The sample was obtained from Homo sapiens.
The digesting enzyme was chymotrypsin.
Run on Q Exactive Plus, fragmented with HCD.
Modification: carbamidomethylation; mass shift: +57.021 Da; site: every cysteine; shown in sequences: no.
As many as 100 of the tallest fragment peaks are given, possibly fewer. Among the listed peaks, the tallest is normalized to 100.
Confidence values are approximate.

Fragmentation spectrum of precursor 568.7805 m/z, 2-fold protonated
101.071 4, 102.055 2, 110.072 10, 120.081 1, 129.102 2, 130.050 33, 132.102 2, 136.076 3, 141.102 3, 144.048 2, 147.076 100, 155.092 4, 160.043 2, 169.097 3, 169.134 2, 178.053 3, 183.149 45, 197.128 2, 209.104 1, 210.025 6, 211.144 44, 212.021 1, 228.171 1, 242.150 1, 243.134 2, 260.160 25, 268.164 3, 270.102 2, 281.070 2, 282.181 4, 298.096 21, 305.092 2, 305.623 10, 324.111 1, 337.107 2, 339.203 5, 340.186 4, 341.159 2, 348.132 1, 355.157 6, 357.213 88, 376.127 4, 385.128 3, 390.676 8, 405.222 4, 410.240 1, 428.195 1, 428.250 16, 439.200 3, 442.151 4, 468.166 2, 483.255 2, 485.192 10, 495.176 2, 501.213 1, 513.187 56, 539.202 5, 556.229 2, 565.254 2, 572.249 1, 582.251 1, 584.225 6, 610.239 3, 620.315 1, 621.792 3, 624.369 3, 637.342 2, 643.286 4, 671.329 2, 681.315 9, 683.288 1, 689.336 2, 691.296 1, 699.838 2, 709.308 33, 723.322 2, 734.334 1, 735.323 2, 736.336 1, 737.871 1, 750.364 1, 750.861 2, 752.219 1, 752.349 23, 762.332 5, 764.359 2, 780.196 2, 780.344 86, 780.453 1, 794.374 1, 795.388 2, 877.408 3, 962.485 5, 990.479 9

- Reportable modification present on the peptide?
  Modifications to report: none.

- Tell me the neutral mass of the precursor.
  By the relation M = (m/z − 1.00728) × 2, M is 1135.546 Da.

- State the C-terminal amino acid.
  Residue: glutamine (Q).

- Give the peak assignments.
  147.076 is y1, 260.160 is y2, 357.213 is y3, 428.250 is y4, 624.369 is y6, 298.096 is b2, 385.128 is b3, 442.151 is b4, 513.187 is b5, 610.239 is b6, 305.623 is b6++, 709.308 is b7, 355.157 is b7++, 780.344 is b8, 390.676 is b8++, 439.200 is b9++, 990.479 is b10, 130.050 is y1-NH3, 242.150 is y2-H2O, 243.134 is y2-NH3, 339.203 is y3-H2O, 340.186 is y3-NH3, 410.240 is y4-H2O, 495.176 is b5-H2O, 691.296 is b7-H2O, 762.332 is b8-H2O, 270.102 is a2, 485.192 is a5, 681.315 is a7, 752.349 is a8, 962.485 is a10, 141.102 is int AP-CO, 169.097 is int AP, 169.134 is int PV-CO, 183.149 is int PL-CO, 197.128 is int PV, 211.144 is int PL, 268.164 is int APV, 282.181 is int APL, 305.092 is int CSG, 376.127 is int CSGA, 101.071 is Q immonium, 110.072 is H immonium

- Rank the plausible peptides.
  HCSGAPVAPLQ (0.99)

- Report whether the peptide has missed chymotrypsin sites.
  1: after L10.

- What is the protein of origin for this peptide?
  Calcium/calmodulin-dependent protein kinase type II subunit beta (CAMK2B, Q13554), residues 656 to 666.

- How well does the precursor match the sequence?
  The theoretical m/z is 568.7795, which gives an error of +1.8 ppm.